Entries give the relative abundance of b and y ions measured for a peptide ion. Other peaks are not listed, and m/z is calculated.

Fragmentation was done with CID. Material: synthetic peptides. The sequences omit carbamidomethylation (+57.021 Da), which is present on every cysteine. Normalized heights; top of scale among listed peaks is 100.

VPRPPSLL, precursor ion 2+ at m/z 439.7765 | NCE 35
132.102	7	y1
197.128	3	b2
245.186	8	y2
317.687	2	b6^2+
353.230	8	b3
374.229	29	b7^2+
390.242	100	y7^2+
526.324	12	y5
634.367	15	b6
682.425	12	y6
747.451	47	b7
779.477	16	y7

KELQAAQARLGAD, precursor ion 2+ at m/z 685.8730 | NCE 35
205.082	3	y2
258.145	4	b2
262.103	4	y3
365.696	3	y7^2+
371.229	13	b3
375.187	3	y4
385.214	6	b7^2+
401.214	3	y8^2+
499.287	17	b4
500.762	1	y10^2+
531.289	32	y5
555.325	29	b10^2+
557.304	10	y11^2+
570.325	28	b5
583.836	28	b11^2+
602.326	41	y6
619.354	78	b12^2+
621.826	17	y12^2+
641.362	35	b6
730.384	43	y7
769.420	17	b7
801.421	90	y8
840.457	3	b8
872.458	100	y9
996.559	10	b9
1000.517	42	y10
1109.643	7	b10
1113.601	74	y11
1242.644	41	y12

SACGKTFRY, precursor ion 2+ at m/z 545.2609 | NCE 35
159.076	1	b2
182.081	2	y1
319.107	6	b3
338.182	4	y2
357.700	2	y5^2+
376.129	7	b4
386.211	1	y6^2+
454.724	34	b8^2+
466.226	100	y7^2+
485.251	11	y3
501.745	14	y8^2+
504.223	3	b5
586.298	38	y4
605.271	4	b6
714.393	9	y5
752.340	2	b7
771.415	37	y6
908.441	3	b8
931.445	10	y7

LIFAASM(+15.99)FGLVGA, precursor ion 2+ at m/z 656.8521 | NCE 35
227.175	6	b2
246.145	9	y3
359.229	3	y4
416.250	9	y5
445.281	18	b4
516.318	74	b5
563.319	29	y6
603.350	56	b6
710.354	21	y7
750.385	24	b7
797.386	91	y8
868.423	32	y9
897.454	21	b8
939.460	9	y10
954.475	12	b9
1067.559	100	b10
1166.628	76	b11
1199.613	3	y12

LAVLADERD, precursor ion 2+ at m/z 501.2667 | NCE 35
185.128	28	b2
284.197	43	b3
290.146	5	y2
397.281	28	b4
409.206	44	y7^2+
419.188	17	y3
434.748	56	b8^2+
444.725	6	y8^2+
468.318	31	b5
534.215	57	y4
583.345	7	b6
605.253	100	y5
712.388	4	b7
718.337	83	y6
817.405	48	y7
868.489	5	b8
888.442	4	y8

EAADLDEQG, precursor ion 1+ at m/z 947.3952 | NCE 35
333.140	2	y3
387.151	3	b4
448.167	1	y4
500.235	10	b5
561.251	5	y5
615.262	18	b6
676.278	8	y6
744.305	43	b7
747.316	14	y7
818.353	1	y8
872.363	100	b8

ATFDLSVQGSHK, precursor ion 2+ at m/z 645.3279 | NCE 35
284.172	6	y2
328.180	2	y6^2+
371.204	13	y3
371.696	2	y7^2+
428.225	44	y4
435.187	19	b4
485.751	20	y9^2+
548.271	13	b5
556.284	24	y5
559.285	100	y10^2+
572.275	6	b11^2+
609.809	26	y11^2+
635.304	4	b6
655.352	28	y6
734.372	4	b7
742.384	87	y7
855.468	43	y8
862.430	6	b8
919.452	4	b9
970.495	26	y9
1006.484	2	b10
1117.564	9	y10
1143.543	17	b11

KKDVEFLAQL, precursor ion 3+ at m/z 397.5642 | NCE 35
132.102	6	y1
430.747	3	b7^2+
466.266	13	b8^2+
530.295	100	b9^2+

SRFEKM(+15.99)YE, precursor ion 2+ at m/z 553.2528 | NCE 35
244.140	9	b2
293.631	3	y4^2+
311.124	59	y2
358.152	2	y5^2+
391.209	4	b3
398.195	8	b6^2+
431.686	3	y6^2+
458.159	29	y3
479.726	100	b7^2+
509.737	5	y7^2+
520.251	53	b4
586.254	14	y4
648.346	93	b5
715.297	7	y5
795.382	50	b6
862.365	10	y6
958.445	9	b7

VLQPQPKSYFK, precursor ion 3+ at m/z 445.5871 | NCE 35
213.160	16	b2
341.218	8	b3
497.771	71	y8^2+
561.801	100	y9^2+
618.343	27	y10^2+
769.424	1	y6